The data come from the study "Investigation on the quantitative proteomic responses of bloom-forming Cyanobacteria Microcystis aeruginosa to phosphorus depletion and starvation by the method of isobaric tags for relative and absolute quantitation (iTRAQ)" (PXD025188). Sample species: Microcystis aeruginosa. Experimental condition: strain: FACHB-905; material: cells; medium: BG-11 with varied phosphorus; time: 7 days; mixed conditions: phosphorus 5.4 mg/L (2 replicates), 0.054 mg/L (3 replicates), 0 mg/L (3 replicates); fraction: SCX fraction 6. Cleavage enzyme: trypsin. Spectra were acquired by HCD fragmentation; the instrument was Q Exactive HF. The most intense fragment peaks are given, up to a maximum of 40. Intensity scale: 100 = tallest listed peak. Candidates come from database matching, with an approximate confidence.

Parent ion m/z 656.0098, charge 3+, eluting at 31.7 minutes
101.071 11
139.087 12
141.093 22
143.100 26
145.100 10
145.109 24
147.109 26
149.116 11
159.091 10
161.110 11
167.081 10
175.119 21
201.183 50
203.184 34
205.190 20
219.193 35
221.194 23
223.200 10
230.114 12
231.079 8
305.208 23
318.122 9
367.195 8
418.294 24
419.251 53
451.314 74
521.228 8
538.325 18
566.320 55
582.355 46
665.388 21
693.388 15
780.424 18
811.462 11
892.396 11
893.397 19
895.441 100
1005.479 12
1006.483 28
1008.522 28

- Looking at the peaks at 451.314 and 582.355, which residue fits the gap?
  Measured gap 131.041 versus residue mass 131.040: a match to methionine (M).

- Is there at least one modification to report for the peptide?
  Yes. On the peptide: an iTRAQ 8-plex tag on the N-terminus, oxidation on M7 and an iTRAQ 8-plex tag on K11.

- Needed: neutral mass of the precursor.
  1965.008 Da [(m/z − 1.00728) × 3].

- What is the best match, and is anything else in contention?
  (itraq8)-NFVDDLM(ox)TQMK(itraq8)
P(correct): 99%
Alternative assignments: none in contention

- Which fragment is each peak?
  451.314 y1, 582.355 y2, 811.462 y4, 419.251 b1, 566.320 b2, 665.388 b3, 895.441 b5, 1008.522 b6, 693.388 y3-NH3, 538.325 a2, 230.114 int. TQ, 101.071 imm Q, 305.208 intact tag

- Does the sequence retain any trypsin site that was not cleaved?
  Zero missed sites.